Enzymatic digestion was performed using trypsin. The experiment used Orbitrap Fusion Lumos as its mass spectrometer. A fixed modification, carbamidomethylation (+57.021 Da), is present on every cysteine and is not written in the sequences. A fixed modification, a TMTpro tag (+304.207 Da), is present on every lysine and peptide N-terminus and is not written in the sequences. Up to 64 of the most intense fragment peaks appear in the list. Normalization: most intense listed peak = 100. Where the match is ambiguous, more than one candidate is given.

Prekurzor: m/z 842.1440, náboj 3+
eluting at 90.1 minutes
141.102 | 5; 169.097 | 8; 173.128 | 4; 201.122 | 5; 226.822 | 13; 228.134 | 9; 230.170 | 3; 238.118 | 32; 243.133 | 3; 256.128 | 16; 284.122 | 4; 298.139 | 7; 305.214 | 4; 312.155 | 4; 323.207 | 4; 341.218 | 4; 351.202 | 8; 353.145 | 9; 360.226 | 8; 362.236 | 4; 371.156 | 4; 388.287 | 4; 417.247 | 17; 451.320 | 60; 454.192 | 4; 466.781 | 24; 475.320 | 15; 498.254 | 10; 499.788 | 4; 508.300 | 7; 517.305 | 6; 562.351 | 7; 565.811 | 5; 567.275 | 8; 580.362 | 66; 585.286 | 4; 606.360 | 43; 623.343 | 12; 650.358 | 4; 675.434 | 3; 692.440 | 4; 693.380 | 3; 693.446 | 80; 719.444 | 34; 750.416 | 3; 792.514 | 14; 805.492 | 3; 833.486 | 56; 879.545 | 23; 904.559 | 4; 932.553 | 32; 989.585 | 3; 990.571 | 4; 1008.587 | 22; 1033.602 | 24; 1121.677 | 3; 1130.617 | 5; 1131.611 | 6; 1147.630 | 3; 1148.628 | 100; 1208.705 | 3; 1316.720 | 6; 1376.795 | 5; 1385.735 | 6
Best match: GLMLNVTDPASIESVLEK
Assignment confidence: 99%
Modifications: only the fixed ones | Formula: C99[13C]14H192N22[15N]4O35S | Theoretical neutral mass: 2523.4115 Da | Precursor mass error: -0.5 ppm | Bonds covered: 16 of 17 | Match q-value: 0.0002 | Observed mass: 2523.410 Da | Order taken from the database: P9-A10
Peak annotations: 141.102 -> int. PA-CO, 169.097 -> int. PA, 173.128 -> int. VT-CO, 201.122 -> int. VT, 228.134 -> int. LN, 238.118 -> int. PAS-H2O, 243.133 -> int. IE, 256.128 -> int. PAS, 284.122 -> int. DPA, 305.214 -> whole tag, 362.236 -> b1, 371.156 -> int. DPAS, 451.320 -> y1, 475.320 -> b2, 498.254 -> int. PASIE, 562.351 -> y2-H2O, 580.362 -> y2, 585.286 -> int. PASIES, 606.360 -> b3, 675.434 -> y3-H2O, 693.446 -> y3, 719.444 -> b4, 792.514 -> y4, 805.492 -> a5, 833.486 -> b5, 879.545 -> y5, 904.559 -> a6, 932.553 -> b6, 990.571 -> y6-H2O, 1008.587 -> y6, 1033.602 -> b7, 1121.677 -> y7, 1130.617 -> b8-H2O, 1131.611 -> b8-NH3, 1148.628 -> b8, 1208.705 -> y8, 1316.720 -> b10, 1376.795 -> y10, 1385.735 -> b11-H2O